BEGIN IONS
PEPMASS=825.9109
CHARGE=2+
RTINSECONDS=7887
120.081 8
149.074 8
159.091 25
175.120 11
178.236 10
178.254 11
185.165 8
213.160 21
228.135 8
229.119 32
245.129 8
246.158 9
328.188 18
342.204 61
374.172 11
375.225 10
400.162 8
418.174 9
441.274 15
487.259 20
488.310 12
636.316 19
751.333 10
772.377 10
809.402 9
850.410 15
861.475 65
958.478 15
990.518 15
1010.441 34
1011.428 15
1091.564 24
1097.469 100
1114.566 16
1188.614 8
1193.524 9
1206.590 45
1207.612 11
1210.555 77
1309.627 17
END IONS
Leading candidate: IDLVLSC(cam)VDNFEAR, 99%
Elemental formula: C71H115N19O24S; Monoisotopic mass: 1649.8083 Da; Precursor mass error: -0.6 ppm; Matched intensity: 55%; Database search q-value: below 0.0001; From protein: Ubiquitin-like modifier-activating enzyme 5 (uba-5, P91430); Location: 185-198; Precursor neutral mass: 1649.807 Da
What each peak is: {"175.12": "y1", "246.16": "y2", "636.32": "y5", "751.33": "y6", "850.41": "y7", "1010.44": "y8", "1097.47": "y9", "1210.56": "y10", "1309.63": "y11", "229.12": "b2", "342.20": "b3", "441.27": "b4", "1193.52": "y10-NH3", "185.17": "internal LV-CO", "213.16": "internal LV", "328.19": "internal DLV", "120.08": "F immonium"}

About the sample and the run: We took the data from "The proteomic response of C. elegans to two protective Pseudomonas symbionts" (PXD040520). The specimen is from Caenorhabditis elegans. Experimental condition: material: whole body; genotype: wild type; treatment: Escherichia coli OP50 (control); time: 12 h post L4 (young adult); medium: peptone-free medium plates. The protein sample was treated with trypsin for digestion. For these measurements the instrument was Orbitrap Fusion Lumos and fragmentation was done by HCD.